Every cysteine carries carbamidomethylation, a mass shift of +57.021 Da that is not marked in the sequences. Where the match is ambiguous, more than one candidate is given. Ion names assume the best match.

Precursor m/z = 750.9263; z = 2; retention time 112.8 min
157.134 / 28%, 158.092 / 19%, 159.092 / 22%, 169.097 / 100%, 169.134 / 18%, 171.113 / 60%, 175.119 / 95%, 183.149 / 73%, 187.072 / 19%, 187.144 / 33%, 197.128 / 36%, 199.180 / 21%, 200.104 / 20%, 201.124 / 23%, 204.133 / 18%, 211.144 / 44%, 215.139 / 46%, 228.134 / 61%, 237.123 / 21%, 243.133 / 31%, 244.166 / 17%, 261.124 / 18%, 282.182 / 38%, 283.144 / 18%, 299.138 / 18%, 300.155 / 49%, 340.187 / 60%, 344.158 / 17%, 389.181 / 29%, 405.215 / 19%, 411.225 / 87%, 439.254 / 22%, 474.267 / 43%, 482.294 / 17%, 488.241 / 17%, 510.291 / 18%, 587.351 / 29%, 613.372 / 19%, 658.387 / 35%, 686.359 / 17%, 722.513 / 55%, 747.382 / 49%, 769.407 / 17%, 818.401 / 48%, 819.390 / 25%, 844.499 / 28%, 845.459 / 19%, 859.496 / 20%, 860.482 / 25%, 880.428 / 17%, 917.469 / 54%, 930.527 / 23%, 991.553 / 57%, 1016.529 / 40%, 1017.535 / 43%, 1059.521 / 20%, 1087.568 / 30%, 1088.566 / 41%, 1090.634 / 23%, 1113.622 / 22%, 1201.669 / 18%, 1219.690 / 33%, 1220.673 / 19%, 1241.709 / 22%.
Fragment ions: b2 169.097, b3 282.182, int PIE 340.187, int FSVA 405.215, b4 411.225, int PIEV 439.254, y4 474.267, a5 482.294, b5 510.291, y5 587.351, y6 658.387, y8 844.499, y9 991.553, y10 1090.634, y11-H2O 1201.669, y11 1219.690
Likeliest peptide: APIEVFSVAINNVK, confident, 99%
Molecular formula: C69H113N17O20
Theoretical neutral mass: 1499.8348 Da
Explained intensity: 29%
Bond coverage: 8 of 13
Source protein: Small ribosomal subunit protein uS7 (rpsG, Q1LI28)
Protein positions: 57-70
Observed mass: 1499.838 Da
Residues whose order the peaks leave open: A1-P2, S7-V8, N11-K14

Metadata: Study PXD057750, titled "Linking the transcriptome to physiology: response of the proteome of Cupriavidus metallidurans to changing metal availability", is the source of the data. The origin of the sample is Cupriavidus metallidurans CH34. The sample: medium: Tris-buffered mineral salt medium with sodium gluconate. Enzymatic digestion was performed using trypsin. Acquired on Orbitrap Exploris 480 with HCD.